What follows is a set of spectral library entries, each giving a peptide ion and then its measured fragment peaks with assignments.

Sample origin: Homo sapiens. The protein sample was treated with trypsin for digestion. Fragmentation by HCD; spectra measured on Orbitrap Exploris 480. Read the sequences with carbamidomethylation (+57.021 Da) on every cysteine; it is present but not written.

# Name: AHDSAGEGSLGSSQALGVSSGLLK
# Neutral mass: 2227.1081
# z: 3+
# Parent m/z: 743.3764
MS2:
(120.081, 7)
(129.102, 19) <y1-H2O>
(130.086, 6) <y1-NH3>
(136.076, 13)
(147.113, 16) <y1>
(171.113, 5) <internal LG>
(173.128, 8)
(175.119, 8)
(209.104, 14) <b2>
(216.099, 10) <internal SQ>
(228.588, 8)
(249.159, 6)
(258.145, 6) <internal GSL>
(260.197, 8) <y2>
(265.118, 9)
(287.135, 6) <internal SQA>
(293.113, 11)
(324.131, 9) <b3>
(397.657, 5) <b9-H2O++>
(406.661, 6) <b9++>
(411.162, 5) <b4>
(430.302, 7) <y4>
(454.199, 9) <b10-H2O++>
(464.189, 5) <b5-H2O>
(482.200, 6) <b5>
(485.282, 8)
(491.715, 6) <b11++>
(517.337, 11) <y5>
(539.220, 6) <b6>
(569.745, 6) <b13-H2O++>
(604.367, 37) <y6>
(624.765, 5)
(633.770, 6) <b14-H2O++>
(661.367, 40)
(668.263, 14) <b7>
(669.289, 8) <b15-H2O++>
(678.295, 15) <b15++>
(694.342, 9)
(703.436, 17) <y7>
(725.284, 8) <b8>
(760.457, 100) <y8>
(776.405, 10)
(787.407, 7)
(794.308, 26) <b9-H2O>
(812.318, 25) <b9>
(847.446, 7)
(873.541, 49) <y9>
(907.390, 14) <b10-H2O>
(918.458, 11)
(925.399, 17) <b10>
(933.446, 7)
(944.580, 40) <y10>
(982.425, 17) <b11>
(1051.446, 6) <b12-H2O>
(1055.619, 7) <y11-NH3>
(1069.457, 11) <b12>
(1072.636, 9) <y11>
(1081.519, 10)
(1156.489, 6) <b13>
(1159.669, 9) <y12>
(1209.667, 5)
(1221.598, 5)
(1303.719, 8) <y14>
(1355.580, 10) <b15>
$$$$
Probability: 99%

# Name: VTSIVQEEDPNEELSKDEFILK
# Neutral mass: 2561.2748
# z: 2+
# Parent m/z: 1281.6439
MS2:
(129.103, 9) <y1-H2O>
(147.113, 11) <y1>
(173.129, 13) <a2>
(201.124, 15) <b2>
(228.134, 11) <internal VQ>
(228.588, 7)
(252.134, 15)
(258.109, 7) <internal QE>
(260.197, 21) <y2>
(270.145, 40) <b3-H2O>
(284.161, 7) <internal TSI-H2O>
(288.155, 9) <b3>
(300.191, 6) <internal SIV>
(302.171, 6) <internal TSI>
(355.234, 10)
(357.177, 5) <internal VQE>
(373.244, 18) <a4>
(373.280, 8) <y3>
(383.229, 33) <b4-H2O>
(401.239, 36) <b4>
(472.313, 7) <a5>
(482.297, 12) <b5-H2O>
(500.308, 15) <b5>
(502.177, 11) <internal QEED>
(520.350, 9) <y4>
(601.246, 9)
(628.365, 7) <b6>
(649.392, 12) <y5>
(720.355, 6)
(739.397, 5) <b7-H2O>
(757.412, 8) <b7>
(764.419, 11) <y6>
(781.407, 9) <y13++>
(833.440, 6)
(892.513, 8) <y7>
(913.426, 6)
(979.546, 18) <y8>
(1001.477, 11) <b9>
(1023.484, 8) <y17-NH3++>
(1031.996, 5) <y17++>
(1032.492, 9) <y17++ M+1>
(1069.569, 7)
(1081.532, 8) <y18++>
(1092.633, 11) <y9>
(1181.585, 5) <y20++>
(1189.535, 8)
(1221.672, 8) <y10>
(1273.141, 10) <p-NH3++>
(1302.621, 13)
(1350.721, 5) <y11>
(1415.729, 8)
(1543.823, 7)
(1561.811, 100) <y13>
(1676.839, 21) <y14>
(1788.872, 6)
(1790.898, 5)
(1791.895, 7)
(1805.879, 18) <y15>
(1916.899, 6) <y16-H2O>
(1934.924, 16) <y16>
(2045.956, 14) <y17-NH3>
(2062.981, 8) <y17>
(2063.984, 12) <y17 M+1>
(2162.040, 6) <y18>
$$$$
Probability: 99%

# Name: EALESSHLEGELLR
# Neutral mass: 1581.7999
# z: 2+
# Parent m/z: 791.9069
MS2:
(129.103, 35)
(130.087, 11)
(131.082, 11)
(136.076, 100)
(147.113, 25)
(155.082, 9)
(159.077, 11)
(159.092, 8)
(169.134, 12)
(173.093, 18) <a2>
(175.119, 34) <y1>
(183.077, 14) <b2-H2O>
(187.145, 12)
(201.087, 45) <b2>
(210.026, 18)
(215.140, 38) <internal LE-CO>
(228.584, 16)
(243.134, 12) <internal LE>
(261.157, 11)
(283.141, 14)
(291.166, 11)
(296.161, 8) <b3-H2O>
(314.171, 14) <b3>
(328.224, 45)
(331.125, 9)
(333.193, 44)
(401.286, 12) <y3>
(459.264, 13)
(464.234, 24)
(465.236, 31)
(474.294, 12)
(483.772, 17) <y8++>
(485.282, 9)
(527.289, 12) <y9++>
(570.804, 20) <y10++>
(577.316, 11)
(578.320, 25)
(587.351, 41) <y5>
(603.196, 14)
(626.320, 10) <y11-H2O++>
(635.328, 22) <y11++>
(646.346, 8)
(691.870, 20) <y12++>
(702.259, 16)
(716.395, 52) <y6>
(726.346, 11) <a7>
(727.385, 10) <y13++>
(736.326, 11) <b7-H2O>
(754.337, 11) <b7>
(757.447, 70)
(773.895, 9)
(782.903, 54) <p-H2O++>
(794.406, 10)
(829.479, 60) <y7>
(867.420, 10) <b8>
(872.473, 34)
(966.539, 40) <y8>
(971.541, 24)
(1053.571, 35) <y9>
(1099.598, 9)
(1140.602, 61) <y10>
(1214.628, 12)
(1269.645, 39) <y11>
(1382.727, 10) <y12>
$$$$
Probability: 99%

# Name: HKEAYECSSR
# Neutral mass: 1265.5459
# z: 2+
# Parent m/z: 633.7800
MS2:
(129.103, 37)
(158.964, 4)
(175.119, 8) <y1>
(226.050, 3)
(228.585, 17)
(236.204, 3)
(248.152, 16) <b2-H2O>
(266.163, 21) <b2>
(272.136, 7)
(373.168, 4)
(377.194, 6) <b3-H2O>
(395.205, 7) <b3>
(441.671, 3)
(454.705, 4)
(489.561, 4)
(489.893, 3)
(495.566, 5)
(509.218, 3) <y4>
(538.729, 5)
(547.245, 6)
(551.743, 4)
(565.251, 25) <y9++>
(566.587, 3)
(566.922, 6)
(576.260, 5)
(580.598, 7)
(581.267, 5)
(585.607, 4)
(589.274, 7)
(589.939, 4)
(593.282, 4)
(595.612, 10)
(595.950, 15)
(596.280, 9)
(602.780, 6)
(611.289, 13) <b5-H2O>
(624.779, 13) <p-H2O++>
(638.255, 4) <y5>
(691.931, 4)
(801.320, 10) <y6>
(872.361, 34) <y7>
(885.839, 4)
(895.795, 4)
(1001.402, 100) <y8>
(1129.493, 32) <y9>
(1131.517, 4)
(1138.003, 3)
(1227.653, 7)
$$$$
Probability: 99%

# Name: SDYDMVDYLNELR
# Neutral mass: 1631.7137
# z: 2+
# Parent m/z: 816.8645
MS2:
(120.081, 10)
(129.102, 7)
(136.076, 77) <immonium Y>
(147.113, 4)
(157.061, 7)
(159.113, 4)
(169.134, 4)
(171.113, 9)
(175.072, 10) <a2>
(175.119, 18) <y1>
(183.149, 4)
(185.129, 4)
(197.129, 4)
(203.066, 24) <b2>
(203.122, 4)
(211.145, 4)
(219.080, 4) <internal DM-CO>
(228.587, 7)
(241.082, 4)
(242.150, 4)
(243.134, 4) <internal EL>
(247.074, 5) <internal DM>
(251.102, 7) <internal DY-CO>
(265.118, 6)
(279.097, 26) <internal DY>
(288.203, 13) <y2>
(300.155, 15)
(339.167, 4) <internal LNE-H2O>
(346.143, 5) <internal DMV>
(357.178, 4) <internal LNE>
(366.130, 8) <b3>
(372.154, 5)
(394.125, 8) <internal DYD>
(410.138, 7) <internal YDM>
(428.212, 6)
(463.145, 9) <b4-H2O>
(481.156, 31) <b4>
(514.263, 4) <y4-NH3>
(519.173, 6)
(531.288, 17) <y4>
(535.204, 4)
(536.200, 10)
(546.761, 4)
(581.274, 4)
(612.197, 8) <b5>
(644.372, 18) <y5>
(759.423, 3)
(767.355, 4)
(807.435, 47) <y6>
(904.465, 4)
(905.434, 5) <y7-NH3>
(922.462, 100) <y7>
(994.535, 20)
(1021.529, 71) <y8>
(1039.599, 6)
(1040.596, 10)
(1092.511, 18)
(1122.593, 10)
(1152.571, 36) <y9>
(1154.625, 4)
(1162.636, 6)
(1220.566, 8)
(1267.594, 37) <y10>
(1430.658, 8) <y11>
$$$$
Probability: 99%

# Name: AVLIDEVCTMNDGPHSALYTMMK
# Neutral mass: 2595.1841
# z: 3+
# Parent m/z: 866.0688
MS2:
(129.103, 20) <y1-H2O>
(130.087, 9) <y1-NH3>
(133.043, 8) <immonium C(cam)>
(136.076, 10) <immonium Y>
(143.118, 81) <a2>
(147.113, 26) <y1>
(171.113, 100) <b2>
(175.119, 5)
(199.181, 41) <internal LI-CO>
(201.124, 7) <internal ID-CO>
(210.026, 5)
(217.083, 5) <internal DE-CO>
(227.176, 11) <internal LI>
(228.580, 7)
(229.119, 16) <internal ID>
(239.176, 16)
(245.077, 25) <internal DE>
(262.086, 6) <internal CT>
(278.154, 26) <y2>
(284.197, 90) <b3>
(342.203, 17) <internal LID>
(344.146, 17) <internal DEV>
(358.161, 18) <internal IDE>
(369.287, 5)
(409.194, 15) <y3>
(415.183, 6)
(457.231, 8) <internal IDEV>
(471.245, 8) <internal LIDE>
(510.242, 22) <y4>
(528.266, 6)
(618.301, 11) <y11++>
(622.196, 8)
(641.351, 5) <b6>
(673.305, 17) <y5>
(732.833, 5) <y13++>
(786.389, 10) <y6>
(798.355, 12) <y14++>
(848.878, 14) <y15++>
(857.430, 11) <y7>
(920.386, 10) <y16-NH3++>
(928.895, 41) <y16++>
(944.459, 18) <y8>
(978.429, 18) <y17++>
(1033.947, 6) <y18-H2O++>
(1042.949, 7) <y18++>
(1043.450, 10) <y18++ M+1>
(1081.524, 5) <y9>
(1091.956, 7) <y19-NH3++>
(1100.463, 29) <y19++>
(1157.007, 9) <y20++>
(1157.507, 14) <y20++ M+1>
(1178.572, 13) <y10>
(1187.510, 5)
(1235.591, 43) <y11>
(1347.543, 4)
(1350.618, 16) <y12>
(1447.633, 6) <y13-NH3>
(1448.615, 5)
(1464.663, 21) <y13>
(1527.616, 6)
(1595.704, 11) <y14>
(1690.683, 5)
(1696.751, 13) <y15>
(1856.781, 9) <y16>
$$$$
Probability: 99%